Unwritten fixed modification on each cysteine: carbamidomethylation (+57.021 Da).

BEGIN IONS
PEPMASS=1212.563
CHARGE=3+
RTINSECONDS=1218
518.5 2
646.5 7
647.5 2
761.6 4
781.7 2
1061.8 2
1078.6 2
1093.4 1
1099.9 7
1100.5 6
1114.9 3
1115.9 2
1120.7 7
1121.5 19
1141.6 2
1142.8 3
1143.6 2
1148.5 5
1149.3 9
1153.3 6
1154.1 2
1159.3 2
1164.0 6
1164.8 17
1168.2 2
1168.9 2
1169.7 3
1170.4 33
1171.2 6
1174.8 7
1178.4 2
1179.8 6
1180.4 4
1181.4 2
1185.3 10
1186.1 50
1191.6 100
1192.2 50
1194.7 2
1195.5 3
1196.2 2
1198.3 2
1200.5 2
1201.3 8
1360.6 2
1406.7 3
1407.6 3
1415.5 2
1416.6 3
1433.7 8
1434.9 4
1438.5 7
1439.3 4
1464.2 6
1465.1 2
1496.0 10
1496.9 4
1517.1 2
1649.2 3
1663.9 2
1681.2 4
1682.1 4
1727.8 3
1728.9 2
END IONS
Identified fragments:
1186.1 → b20^2
1496.0 → b26^2
1149.3 → y20^2
1433.7 → y13
1438.5 → b25^2
646.5 → y5
1434.9 → y13 M+1
1416.6 → y13-NH3
1078.6 → b9-NH3
1178.4 → y10
647.5 → y5 M+1
Top hit: DVM(+15.99)QNHLLQMLCLVAM(+31.99)EKPASTNSDDVRDEK, very weak, 20%; DVMQNHLLQM(+31.99)LCLVAM(+15.99)EKPASTNSDDVRDEK, very weak, 10%; DVM(+15.99)QNHLLQM(+31.99)LCLVAMEKPASTNSDDVRDEK, very weak, 5%
The peaks do not settle the modification site.
Measured neutral mass: 3634.667 Da

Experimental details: The sample was taken from Homo sapiens. The sample: strain: HEK293T; material: Flag-immunopurified G6PD from cells; genotype: G6PD site-specific acetyl-lysine K403; extract: in-gel trypsin digest of G6PD band. Protease: trypsin. Peptides were fragmented with CID and the spectra were recorded on LTQ Orbitrap. Expect fragment mass errors of up to 0.5 m/z.